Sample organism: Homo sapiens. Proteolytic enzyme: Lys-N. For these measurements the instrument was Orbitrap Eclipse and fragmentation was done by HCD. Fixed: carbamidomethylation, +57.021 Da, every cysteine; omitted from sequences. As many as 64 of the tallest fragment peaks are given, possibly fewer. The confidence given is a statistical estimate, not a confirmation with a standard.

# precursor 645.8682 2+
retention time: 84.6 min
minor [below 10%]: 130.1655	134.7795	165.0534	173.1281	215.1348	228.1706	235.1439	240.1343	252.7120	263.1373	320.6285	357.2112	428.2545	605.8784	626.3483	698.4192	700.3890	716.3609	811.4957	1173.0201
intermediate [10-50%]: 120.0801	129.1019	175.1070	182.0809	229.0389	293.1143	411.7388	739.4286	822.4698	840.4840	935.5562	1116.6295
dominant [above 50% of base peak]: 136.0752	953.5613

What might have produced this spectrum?
  KDIAPTLTLYVG (0.99)

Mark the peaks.
m/z 136.0752: imm(Y)
m/z 953.5613: b9
m/z 840.4840: b8
m/z 822.4698: b8-H2O
m/z 1116.6295: b10
m/z 411.7388: b8-H2O^2
m/z 175.1070: y2
m/z 739.4286: b7
m/z 935.5562: b9-H2O
m/z 235.1439: int YV-CO
m/z 626.3483: b6
m/z 428.2545: b4
m/z 263.1373: int YV
m/z 357.2112: b3

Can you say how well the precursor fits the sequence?
The expected m/z is 645.8688, making the error -1.0 ppm.

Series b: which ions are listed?
b3, b4, b6, b7, b8, b9 and b10.

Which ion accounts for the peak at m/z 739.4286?
m/z 739.4286 is due to b7, that is, the first 7 residues (KDIAPTL), charge 1+.